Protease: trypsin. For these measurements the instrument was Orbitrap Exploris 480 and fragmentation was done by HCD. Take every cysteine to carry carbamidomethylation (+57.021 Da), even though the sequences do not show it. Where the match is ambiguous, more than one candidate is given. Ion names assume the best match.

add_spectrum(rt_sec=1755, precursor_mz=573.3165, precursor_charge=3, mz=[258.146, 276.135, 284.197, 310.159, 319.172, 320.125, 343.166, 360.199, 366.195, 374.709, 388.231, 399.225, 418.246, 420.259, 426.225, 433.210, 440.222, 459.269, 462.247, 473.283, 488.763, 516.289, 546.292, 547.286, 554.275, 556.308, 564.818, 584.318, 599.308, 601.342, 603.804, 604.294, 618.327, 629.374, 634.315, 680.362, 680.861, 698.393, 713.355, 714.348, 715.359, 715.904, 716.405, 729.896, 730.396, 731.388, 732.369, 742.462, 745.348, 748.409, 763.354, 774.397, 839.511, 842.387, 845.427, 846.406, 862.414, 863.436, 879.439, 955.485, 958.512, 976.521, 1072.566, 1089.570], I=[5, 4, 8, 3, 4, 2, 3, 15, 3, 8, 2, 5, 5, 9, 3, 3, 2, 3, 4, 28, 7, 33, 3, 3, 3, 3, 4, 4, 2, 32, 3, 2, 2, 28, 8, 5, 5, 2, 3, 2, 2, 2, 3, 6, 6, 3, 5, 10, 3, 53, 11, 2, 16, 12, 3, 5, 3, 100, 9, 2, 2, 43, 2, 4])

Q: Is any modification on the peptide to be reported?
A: Nope.

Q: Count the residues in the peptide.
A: The peptide is 15 residues long.

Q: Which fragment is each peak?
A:
m/z 284.197: internal LLG
m/z 388.231: y3+
m/z 420.259: y8++
m/z 440.222: b7++
m/z 459.269: y4+
m/z 516.289: y5+
m/z 618.327: b5+
m/z 629.374: y6+
m/z 732.369: b6+
m/z 742.462: y7+
m/z 839.511: y8+
m/z 862.414: b7-NH3+
m/z 879.439: b7+
m/z 1089.570: b9+

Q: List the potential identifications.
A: FKNEVNFPLLGANVR
Assignment confidence: confident

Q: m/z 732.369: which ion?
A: The peak at m/z 732.369 is assigned to b6+, which represents the first 6 residues (FKNEVN), charge 1+.